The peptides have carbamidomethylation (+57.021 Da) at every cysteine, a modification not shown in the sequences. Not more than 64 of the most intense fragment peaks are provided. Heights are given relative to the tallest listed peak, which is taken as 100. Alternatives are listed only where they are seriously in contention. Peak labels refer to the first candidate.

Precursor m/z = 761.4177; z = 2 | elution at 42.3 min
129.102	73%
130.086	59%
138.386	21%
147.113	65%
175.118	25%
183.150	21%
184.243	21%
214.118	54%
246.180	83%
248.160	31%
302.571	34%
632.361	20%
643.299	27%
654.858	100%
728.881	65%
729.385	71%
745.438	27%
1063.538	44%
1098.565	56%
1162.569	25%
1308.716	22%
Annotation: 147.113 is y1 +K, 246.180 is y2 +V, 632.361 is y6, 745.438 is y7 +L, 1098.565 is y10 +SEH, 1308.716 is y12 +PL, 654.858 is y12++, 214.118 is b2 +VN, 129.102 is y1-H2O, 130.086 is y1-NH3
Best match: VNPLSEHLTAVDVK
Assignment confidence: high
Mods: none | Molecular formula: C67H112N18O22 | Calculated monoisotopic mass: 1520.8199 Da | Cleavages seen: 6 of 13 | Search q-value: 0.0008 | Protein: Band 7 domain-containing protein (ASPBRDRAFT_26418, A0A1L9UWD1) | Neutral mass: 1520.821 Da | Residues the ladder does not order: V1-N2, P3-L4, S5-H7, T9-D12

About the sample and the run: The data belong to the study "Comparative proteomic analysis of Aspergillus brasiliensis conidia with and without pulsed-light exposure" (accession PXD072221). The biological source of the sample is Aspergillus brasiliensis CBS 101740. The sample: strain: CBS 101740; material: conidia; treatment: pulsed light; dose: 1.24 J/cm2. Proteolytic enzyme: trypsin. Instrument = Q Exactive HF.